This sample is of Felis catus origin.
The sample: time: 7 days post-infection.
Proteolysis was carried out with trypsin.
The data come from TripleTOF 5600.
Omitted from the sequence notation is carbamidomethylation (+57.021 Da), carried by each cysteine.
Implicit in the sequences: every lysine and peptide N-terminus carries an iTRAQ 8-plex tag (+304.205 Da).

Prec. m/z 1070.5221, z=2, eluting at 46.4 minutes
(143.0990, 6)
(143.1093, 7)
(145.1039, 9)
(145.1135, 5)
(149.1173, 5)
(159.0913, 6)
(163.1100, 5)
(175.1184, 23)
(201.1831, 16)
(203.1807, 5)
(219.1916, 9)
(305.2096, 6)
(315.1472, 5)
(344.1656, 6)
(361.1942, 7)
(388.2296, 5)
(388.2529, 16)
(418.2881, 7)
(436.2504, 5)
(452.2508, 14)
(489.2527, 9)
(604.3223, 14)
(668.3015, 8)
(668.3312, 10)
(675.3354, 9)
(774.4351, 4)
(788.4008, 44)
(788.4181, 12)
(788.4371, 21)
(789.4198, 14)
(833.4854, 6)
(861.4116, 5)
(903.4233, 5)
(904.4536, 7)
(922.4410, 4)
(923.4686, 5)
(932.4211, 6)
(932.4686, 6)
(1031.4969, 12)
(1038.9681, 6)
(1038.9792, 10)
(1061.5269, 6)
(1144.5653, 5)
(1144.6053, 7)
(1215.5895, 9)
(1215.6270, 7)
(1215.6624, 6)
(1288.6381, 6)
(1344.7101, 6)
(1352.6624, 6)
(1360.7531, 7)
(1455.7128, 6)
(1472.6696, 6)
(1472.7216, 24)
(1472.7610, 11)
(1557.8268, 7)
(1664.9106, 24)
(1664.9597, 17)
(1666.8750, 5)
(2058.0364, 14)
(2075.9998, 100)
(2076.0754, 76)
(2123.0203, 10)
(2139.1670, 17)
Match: M[+15.9949]TDQEAIQDLWQWR
Estimated confidence: 0.99
PTMs: oxidation on M1 | Theoretical neutral mass: 2139.0362 Da | Precursor mass error: -3.1 ppm | Bond coverage: 10 of 13 | Precursor neutral mass: 2139.030 Da
Labelled peaks: 159.0913 -> imm W, 175.1184 -> y1, 305.2096 -> cleaved tag, 344.1656 -> y2-NH3, 361.1942 -> y2, 452.2508 -> b1, 489.2527 -> y3, 604.3223 -> b3-CH4SO, 668.3312 -> b3, 675.3354 -> y4, 788.4181 -> y5, 1031.4969 -> y7, 1061.5269 -> parent-H2O++, 1144.6053 -> y8, 1215.6270 -> y9, 1455.7128 -> y11-NH3, 1472.7216 -> y11